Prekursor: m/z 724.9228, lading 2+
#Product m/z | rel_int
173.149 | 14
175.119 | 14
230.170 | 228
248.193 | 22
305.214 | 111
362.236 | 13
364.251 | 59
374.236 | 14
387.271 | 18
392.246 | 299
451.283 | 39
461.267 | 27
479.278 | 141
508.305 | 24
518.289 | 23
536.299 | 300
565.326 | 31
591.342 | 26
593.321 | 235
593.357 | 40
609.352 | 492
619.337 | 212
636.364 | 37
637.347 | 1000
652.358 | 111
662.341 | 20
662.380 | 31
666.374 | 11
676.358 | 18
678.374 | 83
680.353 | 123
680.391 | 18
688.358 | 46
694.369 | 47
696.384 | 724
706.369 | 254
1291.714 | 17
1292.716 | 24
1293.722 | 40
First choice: [+304.2071]-GLALSNSDVIR, 90%
Elemental formula: C56[13C]7H110N16[15N]2O20; Precursor mass error: -0.6 ppm; Cleavages seen: 3 of 10; From protein: Ubiquitin carboxyl-terminal hydrolase isozyme L5 (UCHL5, Q9Y5K5); Residues: 127-137; Observed mass: 1447.831 Da; Order taken from the database: L2-D8, V9-I10
Peak assignments: 175.12 [y1] | 387.27 [y3] | 362.24 [b1] | 305.21 [intact tag]

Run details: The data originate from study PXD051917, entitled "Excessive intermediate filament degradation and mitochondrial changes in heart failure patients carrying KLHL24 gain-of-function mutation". Sample: Homo sapiens. The peptides result from digestion with trypsin. These are HCD spectra acquired on Orbitrap Exploris 480.